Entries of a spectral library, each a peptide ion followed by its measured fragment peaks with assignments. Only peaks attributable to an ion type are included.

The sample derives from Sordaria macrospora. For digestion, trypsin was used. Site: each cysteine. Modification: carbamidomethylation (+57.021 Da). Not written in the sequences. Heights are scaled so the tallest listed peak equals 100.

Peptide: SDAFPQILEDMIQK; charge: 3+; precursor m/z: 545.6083
120.081 26 F immonium
129.102 11 y1-H2O
147.113 14 y1
175.071 16 a2
203.066 41 b2
215.138 9 int LE-CO
226.118 100 int PQ
242.149 12 int QI
243.135 8 int LE
245.076 11 int ED
247.074 10 int DM
257.161 20 y2-H2O
258.144 28 y2-NH3
274.103 68 b3
275.171 33 y2
339.201 31 int PQI
358.160 14 int LED
373.185 5 int FPQ
388.254 16 y3
393.177 23 a4
403.164 4 b4-H2O
421.171 43 b4
489.200 16 int LEDM
518.223 9 b5
519.295 29 y4
628.270 6 b6-H2O
634.321 48 y5
646.283 38 b6
696.355 4 int PQILED
741.356 4 b7-H2O
745.351 16 y6-H2O
759.361 16 b7
763.363 100 y6
859.423 5 y7-NH3
876.451 100 y7
989.531 32 y8
Confidence: secure

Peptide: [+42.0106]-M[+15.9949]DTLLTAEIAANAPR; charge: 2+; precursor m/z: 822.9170
175.119 3 y1
189.087 2 int DT-CO
190.053 36 b1
215.139 3 int TL
217.082 4 int DT
255.144 5 y2-NH3
272.171 17 y2
305.080 7 b2
312.155 4 int DTL-H2O
326.181 1 y3-NH3
328.221 1 int TLL
330.165 3 int DTL
343.208 10 y3
378.134 4 a3
388.117 52 b3-H2O
406.127 37 b3
443.247 1 int DTLL
457.253 10 y4
491.217 3 a4
501.201 52 b4-H2O
519.212 33 b4
528.289 26 y5
599.326 28 y6
632.294 14 b5
712.409 26 y7
715.333 11 b6-H2O
733.347 9 b6
786.368 14 b7-H2O
841.451 37 y8
895.470 1 y9-NH3
912.490 50 y9
915.407 3 b8-H2O
933.419 3 b8
995.524 4 y10-H2O
996.516 5 y10-NH3
1013.536 100 y10
1046.504 1 b9
1108.605 7 y11-H2O
1126.620 69 y11
1221.684 1 y12-H2O
1239.702 16 y12
1455.769 6 y14
Confidence: secure

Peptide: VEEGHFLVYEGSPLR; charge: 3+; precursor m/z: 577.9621
120.081 6 F immonium
136.076 65 Y immonium
175.119 11 y1
193.131 2 y3 2+
195.087 2 int GH
201.123 19 a2
229.118 10 b2
265.118 10 int YE-CO
285.134 2 int HF
288.202 2 y2
293.112 9 int YE
306.119 2 int EGH-H2O
324.130 7 int EGH
368.229 11 y3-NH3
385.255 16 y3
471.195 6 int EGHF
472.288 10 y4
511.296 3 y5-H2O
524.244 6 a5
529.308 100 y5
552.241 9 b5
640.341 13 y6-H2O
658.352 59 y6
671.310 6 a6
699.307 22 b6
784.395 9 a7
794.378 5 b7-H2O
803.406 5 y7-H2O
804.385 2 y7-NH3
812.389 56 b7
821.414 69 y7
893.454 2 b8-H2O
911.463 32 b8
920.487 18 y8
1015.548 1 y9-H2O
1033.568 17 y9
1074.512 7 b9
1180.628 11 y10
Confidence: secure

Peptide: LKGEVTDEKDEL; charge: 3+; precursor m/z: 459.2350
102.055 27 E immonium
132.102 68 y1
242.186 32 b2
243.133 20 y2-H2O
286.140 16 int GEV
314.686 13 b6 2+
315.165 14 int KGE
355.160 29 int DEK-H2O
373.171 31 int DEK
387.184 13 int GEVT
414.233 27 int KGEV
428.250 36 b4
488.197 40 int DEKD
499.321 19 a5
502.213 17 int EKDE
504.266 60 y4
527.320 66 b5
615.297 31 y5-H2O
622.805 19 b11 2+
633.308 61 y5
730.326 22 y6-H2O
743.393 18 b7
748.335 100 y6
831.372 12 y7-H2O
849.385 26 y7
Confidence: secure